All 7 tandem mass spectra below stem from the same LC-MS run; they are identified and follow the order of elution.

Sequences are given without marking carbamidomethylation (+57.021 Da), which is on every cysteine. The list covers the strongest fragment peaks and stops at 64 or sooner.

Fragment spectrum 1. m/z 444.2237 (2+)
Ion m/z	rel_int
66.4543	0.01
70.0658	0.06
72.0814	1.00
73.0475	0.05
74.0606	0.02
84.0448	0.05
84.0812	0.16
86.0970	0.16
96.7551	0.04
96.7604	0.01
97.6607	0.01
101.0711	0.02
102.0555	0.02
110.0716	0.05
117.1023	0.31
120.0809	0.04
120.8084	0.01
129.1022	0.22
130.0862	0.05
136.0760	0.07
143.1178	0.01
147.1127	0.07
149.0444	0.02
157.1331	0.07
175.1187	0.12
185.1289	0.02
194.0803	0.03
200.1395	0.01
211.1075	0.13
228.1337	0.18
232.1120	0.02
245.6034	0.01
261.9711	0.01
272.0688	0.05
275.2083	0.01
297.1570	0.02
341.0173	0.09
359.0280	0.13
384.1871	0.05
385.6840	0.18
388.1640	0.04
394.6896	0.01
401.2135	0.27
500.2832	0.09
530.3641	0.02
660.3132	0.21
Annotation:
y1	175.1187
y3	401.2135
y4	500.2832
y5	660.3132
y6^2	394.6896
b2	228.1337
b3	388.1640
y3-NH3	384.1871
y6-H2O^2	385.6840
b2-NH3	211.1075
a2	200.1395
immonium P	70.0658
immonium V	72.0814
immonium E-H2O	84.0448
immonium Q	101.0711
immonium E	102.0555
First choice: VQCVPER
P(correct): 98%

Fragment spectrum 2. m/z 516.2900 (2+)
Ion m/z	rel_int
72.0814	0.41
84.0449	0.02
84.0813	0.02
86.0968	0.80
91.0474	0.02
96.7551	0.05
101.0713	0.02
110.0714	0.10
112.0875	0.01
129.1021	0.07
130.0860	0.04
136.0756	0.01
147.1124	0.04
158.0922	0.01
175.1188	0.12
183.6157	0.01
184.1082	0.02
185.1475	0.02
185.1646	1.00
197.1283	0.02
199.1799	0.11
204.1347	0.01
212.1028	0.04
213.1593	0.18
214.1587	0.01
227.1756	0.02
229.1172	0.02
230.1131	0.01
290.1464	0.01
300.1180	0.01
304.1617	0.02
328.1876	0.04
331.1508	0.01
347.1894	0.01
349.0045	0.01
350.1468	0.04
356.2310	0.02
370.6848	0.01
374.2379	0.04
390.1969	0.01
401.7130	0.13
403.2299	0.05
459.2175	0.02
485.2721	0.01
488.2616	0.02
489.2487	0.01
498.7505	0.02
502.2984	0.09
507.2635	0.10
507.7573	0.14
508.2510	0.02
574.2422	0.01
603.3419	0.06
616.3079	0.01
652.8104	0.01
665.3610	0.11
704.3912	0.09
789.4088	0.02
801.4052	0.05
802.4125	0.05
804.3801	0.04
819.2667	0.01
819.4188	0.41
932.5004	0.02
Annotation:
y1	147.1124
y3	374.2379
y4	502.2984
y5	603.3419
y6	704.3912
y7	819.4188
y8	932.5004
b2	213.1593
b3	328.1876
y1-H2O	129.1021
y1-NH3	130.0860
y3-H2O	356.2310
y4-NH3	485.2721
y7-H2O	801.4052
a2	185.1646
internal-TQ-H2O	212.1028
internal-ID	229.1172
internal-TQ	230.1131
internal-TTQQ	459.2175
immonium V	72.0814
immonium Q-NH3	84.0449
immonium K-NH3	84.0813
immonium L/I	86.0968
immonium Q	101.0713
First choice: VIDTTQQVK
P(correct): 99%

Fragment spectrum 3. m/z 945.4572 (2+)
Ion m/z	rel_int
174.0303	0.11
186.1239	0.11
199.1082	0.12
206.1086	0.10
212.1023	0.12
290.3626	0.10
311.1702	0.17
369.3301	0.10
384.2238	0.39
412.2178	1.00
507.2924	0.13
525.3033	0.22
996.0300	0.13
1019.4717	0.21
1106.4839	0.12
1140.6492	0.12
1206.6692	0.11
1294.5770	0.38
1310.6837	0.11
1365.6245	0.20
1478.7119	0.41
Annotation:
y9	1019.4717
y10	1106.4839
y12	1294.5770
y13	1365.6245
y14	1478.7119
b2	199.1082
b4	412.2178
b5	525.3033
b5-H2O	507.2924
a4	384.2238
internal-PN	212.1023
internal-PNV	311.1702
First choice: TPNVIASTSPQESTTDNK
P(correct): 90%

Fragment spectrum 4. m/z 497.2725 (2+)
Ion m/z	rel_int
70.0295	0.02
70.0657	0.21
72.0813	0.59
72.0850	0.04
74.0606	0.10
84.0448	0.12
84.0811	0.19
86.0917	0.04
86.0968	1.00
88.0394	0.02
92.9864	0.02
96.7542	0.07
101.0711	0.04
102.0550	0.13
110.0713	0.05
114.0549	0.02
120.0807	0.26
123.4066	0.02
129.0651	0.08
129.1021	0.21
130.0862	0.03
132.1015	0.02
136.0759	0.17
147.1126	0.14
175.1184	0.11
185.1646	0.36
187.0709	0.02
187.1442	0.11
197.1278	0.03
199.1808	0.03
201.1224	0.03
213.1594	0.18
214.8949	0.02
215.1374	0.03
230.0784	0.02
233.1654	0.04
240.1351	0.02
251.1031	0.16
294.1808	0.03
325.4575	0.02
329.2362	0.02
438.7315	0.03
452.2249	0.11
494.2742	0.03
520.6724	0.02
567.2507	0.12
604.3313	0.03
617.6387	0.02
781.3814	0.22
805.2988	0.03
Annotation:
y1	175.1184
y3	452.2249
y4	567.2507
y6	781.3814
b2	213.1594
y7-H2O^2	438.7315
a2	185.1646
internal-LT-CO	187.1442
internal-LT-H2O	197.1278
internal-LT	215.1374
immonium V	72.0813
immonium T	74.0606
immonium L/I	86.0968
immonium D	88.0394
immonium Y	136.0759
First choice: VLTLDYNR
P(correct): 85%

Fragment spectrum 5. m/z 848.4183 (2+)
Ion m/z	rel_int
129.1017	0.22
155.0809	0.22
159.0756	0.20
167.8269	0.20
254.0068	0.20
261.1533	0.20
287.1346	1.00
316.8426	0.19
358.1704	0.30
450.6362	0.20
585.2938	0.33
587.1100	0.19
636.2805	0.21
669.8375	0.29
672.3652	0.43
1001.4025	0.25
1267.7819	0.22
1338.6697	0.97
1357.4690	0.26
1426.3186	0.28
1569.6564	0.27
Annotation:
y2	261.1533
y6	672.3652
y12	1338.6697
y12^2	669.8375
b2	159.0756
b3	287.1346
b4	358.1704
y1-H2O	129.1017
internal-PG	155.0809
First choice: TGQAPGFTYTPSNINK
P(correct): 90%

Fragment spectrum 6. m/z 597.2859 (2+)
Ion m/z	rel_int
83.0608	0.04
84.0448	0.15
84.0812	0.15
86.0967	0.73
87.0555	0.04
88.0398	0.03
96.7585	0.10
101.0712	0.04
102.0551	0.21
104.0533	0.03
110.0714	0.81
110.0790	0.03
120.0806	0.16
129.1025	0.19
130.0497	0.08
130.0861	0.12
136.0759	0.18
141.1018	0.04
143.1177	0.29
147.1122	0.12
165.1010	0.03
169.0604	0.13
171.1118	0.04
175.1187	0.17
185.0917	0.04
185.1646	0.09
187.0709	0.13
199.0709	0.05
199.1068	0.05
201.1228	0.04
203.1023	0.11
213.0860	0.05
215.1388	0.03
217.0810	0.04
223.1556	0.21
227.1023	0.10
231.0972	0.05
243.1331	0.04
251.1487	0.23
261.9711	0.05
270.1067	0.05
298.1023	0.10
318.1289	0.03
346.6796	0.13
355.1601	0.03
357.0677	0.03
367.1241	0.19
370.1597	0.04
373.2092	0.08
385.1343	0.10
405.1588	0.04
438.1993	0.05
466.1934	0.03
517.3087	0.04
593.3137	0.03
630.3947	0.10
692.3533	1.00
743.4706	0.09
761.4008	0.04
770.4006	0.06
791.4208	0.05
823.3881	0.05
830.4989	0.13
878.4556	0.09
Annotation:
y1	175.1187
y5	692.3533
y5^2	346.6796
y6	791.4208
y7	878.4556
b2	187.0709
b2-H2O	169.0604
b3-H2O	298.1023
b4-H2O	385.1343
a1	102.0551
internal-PCF	405.1588
immonium E-H2O	84.0448
immonium L/I	86.0967
immonium F	120.0806
First choice: EGESVPCFIR
P(correct): 99%
Likely co-fragmented peptide: HLEINTDHSIIQTLR [z=3] - b2 251.1487, y4 517.3087, y5 630.3947, y6 743.4706, b7 823.3881

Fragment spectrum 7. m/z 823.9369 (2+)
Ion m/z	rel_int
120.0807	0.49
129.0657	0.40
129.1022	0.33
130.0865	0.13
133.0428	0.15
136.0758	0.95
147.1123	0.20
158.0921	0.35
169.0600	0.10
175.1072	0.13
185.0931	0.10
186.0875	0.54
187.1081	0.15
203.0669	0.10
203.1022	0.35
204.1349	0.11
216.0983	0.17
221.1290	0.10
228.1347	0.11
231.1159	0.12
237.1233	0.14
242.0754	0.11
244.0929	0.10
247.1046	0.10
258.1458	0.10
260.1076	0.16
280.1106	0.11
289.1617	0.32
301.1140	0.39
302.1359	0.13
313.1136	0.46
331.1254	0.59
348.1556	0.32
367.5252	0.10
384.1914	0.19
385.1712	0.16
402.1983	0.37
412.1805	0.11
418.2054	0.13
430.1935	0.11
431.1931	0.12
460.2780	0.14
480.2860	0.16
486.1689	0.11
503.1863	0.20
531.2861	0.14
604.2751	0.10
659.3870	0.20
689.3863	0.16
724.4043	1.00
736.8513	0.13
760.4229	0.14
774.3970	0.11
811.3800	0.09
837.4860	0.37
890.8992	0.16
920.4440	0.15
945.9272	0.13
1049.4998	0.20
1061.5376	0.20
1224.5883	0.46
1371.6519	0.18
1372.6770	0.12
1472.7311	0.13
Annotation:
y1	147.1123
y2	204.1349
y4	480.2860
y6	724.4043
y7	837.4860
b2	203.1022
y1-H2O	129.1022
y1-NH3	130.0865
y2-NH3	187.1081
b2-H2O	185.0931
b3-H2O	348.1556
a2	175.1072
immonium F	120.0807
immonium Y	136.0758
First choice: TTYTTEIIPFYLGK
P(correct): 90%
Likely co-fragmented peptide: NADMAEDMQQDAVECATQALEK [z=3] - b2 186.0875, b3 301.1140, y4 460.2780, y6 689.3863, y7 760.4229, y9 1049.4998

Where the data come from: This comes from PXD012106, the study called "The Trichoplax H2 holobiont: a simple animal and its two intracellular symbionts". The biological source of the sample is Trichoplax sp. H2. Sample conditions: material: whole animals. Digestion: trypsin. The peptide ions were fragmented by HCD; the mass spectrometer was Q Exactive.